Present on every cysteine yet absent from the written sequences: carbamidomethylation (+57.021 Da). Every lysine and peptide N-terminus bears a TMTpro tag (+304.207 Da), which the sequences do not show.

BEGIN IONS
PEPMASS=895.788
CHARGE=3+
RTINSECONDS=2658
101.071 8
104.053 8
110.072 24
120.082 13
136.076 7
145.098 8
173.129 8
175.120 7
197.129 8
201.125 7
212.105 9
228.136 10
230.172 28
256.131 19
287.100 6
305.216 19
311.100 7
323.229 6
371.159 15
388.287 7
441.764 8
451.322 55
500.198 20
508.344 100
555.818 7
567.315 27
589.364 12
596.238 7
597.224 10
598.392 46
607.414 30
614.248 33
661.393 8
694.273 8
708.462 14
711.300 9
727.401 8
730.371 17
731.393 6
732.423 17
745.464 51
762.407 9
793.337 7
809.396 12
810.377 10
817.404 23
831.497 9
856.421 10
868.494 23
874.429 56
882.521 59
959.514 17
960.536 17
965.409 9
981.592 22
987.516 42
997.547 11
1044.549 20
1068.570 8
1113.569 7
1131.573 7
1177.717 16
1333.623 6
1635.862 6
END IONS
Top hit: FDYSGIGSSDGNLAECTVGK - 0.99
Modified residues: only the fixed ones; Elemental formula: C103[13C]14H183N25[15N]4O40S; Bond coverage: 15 of 19; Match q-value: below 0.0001; From protein: Palmitoyl-protein thioesterase ABHD10, mitochondrial (Abhd10, Q6PE15); Precursor neutral mass: 2684.342 Da
Interpreted peaks: {"451.322": "y_1", "508.344": "y_2", "607.414": "y_3", "708.462": "y_4", "868.494": "y_5", "997.547": "y_6", "1068.570": "y_7", "567.315": "b_2", "730.371": "b_3", "817.404": "b_4", "874.429": "b_5", "987.516": "b_6", "1044.549": "b_7", "1131.573": "b_8", "1333.623": "b_10", "856.421": "b_5-H2O", "1113.569": "b_8-H2O", "173.129": "internal TV-CO", "201.125": "internal TV", "228.136": "internal NL", "287.100": "internal DGN", "120.082": "Imm-F", "136.076": "Imm-Y", "305.216": "whole tag"}

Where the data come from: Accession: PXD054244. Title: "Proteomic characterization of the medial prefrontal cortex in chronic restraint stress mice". Source organism: Mus musculus. For digestion, trypsin was used. The mass spectrometer used for acquisition was Orbitrap Fusion Lumos.